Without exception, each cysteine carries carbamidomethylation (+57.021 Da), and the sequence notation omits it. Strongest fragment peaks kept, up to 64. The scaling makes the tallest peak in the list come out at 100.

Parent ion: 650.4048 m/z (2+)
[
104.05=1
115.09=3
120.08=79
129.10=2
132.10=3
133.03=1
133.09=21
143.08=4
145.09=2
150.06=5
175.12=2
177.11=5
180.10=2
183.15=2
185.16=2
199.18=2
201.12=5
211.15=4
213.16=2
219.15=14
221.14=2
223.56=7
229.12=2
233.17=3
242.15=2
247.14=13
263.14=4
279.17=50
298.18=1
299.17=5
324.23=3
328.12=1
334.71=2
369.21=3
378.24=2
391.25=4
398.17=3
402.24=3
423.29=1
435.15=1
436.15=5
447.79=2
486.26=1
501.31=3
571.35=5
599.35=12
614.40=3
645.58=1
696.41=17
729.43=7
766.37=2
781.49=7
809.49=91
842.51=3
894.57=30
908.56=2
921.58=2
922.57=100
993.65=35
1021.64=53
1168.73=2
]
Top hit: LRESLPLIVFL - 99%
Intensity explained: 81%
Cleavages seen: 7 of 10
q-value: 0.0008
Source protein: Small ribosomal subunit protein eS4B (RPS4B, P0CX36)
Measured neutral mass: 1298.795 Da
Specificity: one end was not made by the enzyme
Order not fixed by the main ion series: L1-S4
What each peak is:
132.10  y1
279.17  y2
378.24  y3
486.26  b4
599.35  b5
696.41  b6
809.49  b7
922.57  b8
1021.64  b9
571.35  a5
781.49  a7
894.57  a8
993.65  a9
183.15  int LP-CO
185.16  int IV-CO
201.12  int SL
211.15  int LP
213.16  int IV
219.15  int VF-CO
247.14  int VF
298.18  int SLP
324.23  int LPL
120.08  F immonium

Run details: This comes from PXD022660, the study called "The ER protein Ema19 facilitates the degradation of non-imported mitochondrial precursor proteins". The study's record names Chlamydomonas reinhardtii and Saccharomyces cerevisiae. The sample: material: cell lysate; medium: full medium with 2% glucose; extract: GFP-Trap co-immunoprecipitation, on-bead tryptic digest. enzyme=trypsin. For these measurements the instrument was Q Exactive HF. Peaks come from MaxQuant's processed lists, in which most multiply charged fragments are given as 1+.